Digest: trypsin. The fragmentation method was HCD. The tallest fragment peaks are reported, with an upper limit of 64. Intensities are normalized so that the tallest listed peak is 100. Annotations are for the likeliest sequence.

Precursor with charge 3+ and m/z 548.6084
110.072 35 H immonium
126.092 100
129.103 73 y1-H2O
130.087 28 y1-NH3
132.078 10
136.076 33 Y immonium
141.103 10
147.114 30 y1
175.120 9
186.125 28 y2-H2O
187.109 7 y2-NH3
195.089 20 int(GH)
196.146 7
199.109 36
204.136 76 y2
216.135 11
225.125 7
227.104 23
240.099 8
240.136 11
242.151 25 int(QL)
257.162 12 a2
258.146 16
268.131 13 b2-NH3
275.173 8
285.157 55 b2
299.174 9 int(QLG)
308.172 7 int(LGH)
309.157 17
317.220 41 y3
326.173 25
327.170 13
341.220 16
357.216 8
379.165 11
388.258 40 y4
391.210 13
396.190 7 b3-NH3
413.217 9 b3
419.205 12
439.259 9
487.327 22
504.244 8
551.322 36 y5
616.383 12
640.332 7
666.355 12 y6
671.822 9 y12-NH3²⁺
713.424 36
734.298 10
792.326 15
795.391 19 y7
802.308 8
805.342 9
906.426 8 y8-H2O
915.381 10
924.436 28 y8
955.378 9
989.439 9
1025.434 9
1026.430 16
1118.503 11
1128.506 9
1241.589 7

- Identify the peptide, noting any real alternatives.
  [Acetyl]-NKQLGHEEDYALGK
Assignment confidence: 98%
Next best: none

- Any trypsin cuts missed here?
  1 left uncut: after K2.